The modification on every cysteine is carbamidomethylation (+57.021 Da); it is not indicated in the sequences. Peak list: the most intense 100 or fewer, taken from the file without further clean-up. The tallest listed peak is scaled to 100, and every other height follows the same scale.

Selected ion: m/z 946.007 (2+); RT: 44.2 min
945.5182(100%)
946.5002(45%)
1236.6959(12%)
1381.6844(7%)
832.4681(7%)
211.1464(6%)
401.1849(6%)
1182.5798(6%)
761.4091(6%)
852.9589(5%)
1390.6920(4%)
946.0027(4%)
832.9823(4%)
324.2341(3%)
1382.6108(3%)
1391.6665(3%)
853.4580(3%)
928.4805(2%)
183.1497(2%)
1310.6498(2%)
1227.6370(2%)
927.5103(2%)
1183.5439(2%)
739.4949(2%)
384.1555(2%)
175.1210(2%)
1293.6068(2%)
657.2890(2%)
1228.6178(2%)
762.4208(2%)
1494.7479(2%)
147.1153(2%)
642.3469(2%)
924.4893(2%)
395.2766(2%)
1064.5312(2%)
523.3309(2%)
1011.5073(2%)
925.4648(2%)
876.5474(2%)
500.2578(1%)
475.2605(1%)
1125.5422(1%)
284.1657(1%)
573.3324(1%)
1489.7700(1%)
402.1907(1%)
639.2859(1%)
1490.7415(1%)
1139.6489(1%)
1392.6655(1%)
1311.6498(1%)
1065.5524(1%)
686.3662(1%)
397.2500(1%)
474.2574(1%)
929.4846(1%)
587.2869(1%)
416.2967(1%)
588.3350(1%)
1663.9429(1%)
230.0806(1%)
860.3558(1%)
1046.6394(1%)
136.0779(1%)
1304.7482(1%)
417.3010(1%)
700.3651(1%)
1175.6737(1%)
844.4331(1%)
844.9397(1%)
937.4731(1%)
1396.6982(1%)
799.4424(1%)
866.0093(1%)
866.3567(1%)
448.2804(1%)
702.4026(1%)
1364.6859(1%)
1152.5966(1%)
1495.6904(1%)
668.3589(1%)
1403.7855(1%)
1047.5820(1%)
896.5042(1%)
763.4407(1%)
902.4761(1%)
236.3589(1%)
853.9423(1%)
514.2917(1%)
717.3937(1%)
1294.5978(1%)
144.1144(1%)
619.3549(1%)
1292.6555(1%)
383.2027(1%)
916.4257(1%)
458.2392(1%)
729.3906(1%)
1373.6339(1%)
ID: SVPLIAQGNSYPSETTVK
Confidence: confident
Modified residues: none | Molecular formula: C83H135N21O29 | Matched intensity: 18% | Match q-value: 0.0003 | Peptide ends: one end was not made by the enzyme | Residues the ladder does not order: S13-E14, T15-V17
Annotation: 136.0779 = imm Y, 147.1153 = y1+, 284.1657 = b3+, 324.2341 = internal PLI, 397.2500 = b4+, 448.2804 = y4+, 523.3309 = internal PLIAQ, 761.4091 = y7+, 844.4331 = y16-NH3++, 844.9397 = y16-NH3++ 13C, 852.9589 = y16++, 853.4580 = y16++ 13C, 902.4761 = y17++, 924.4893 = y8+, 937.4731 = precursor-NH3++, 946.0027 = precursor++, 1011.5073 = y9+, 1125.5422 = y10+, 1182.5798 = y11+, 1227.6370 = b12+, 1293.6068 = y12-NH3+, 1310.6498 = y12+, 1311.6498 = y12+ 13C, 1381.6844 = y13+, 1494.7479 = y14+

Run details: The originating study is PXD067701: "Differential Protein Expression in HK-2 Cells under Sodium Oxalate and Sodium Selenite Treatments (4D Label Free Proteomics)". This sample is of Homo sapiens origin. Experimental condition: strain: HK-2; material: cells. For digestion, trypsin was used. Instrument: Q Exactive, HCD.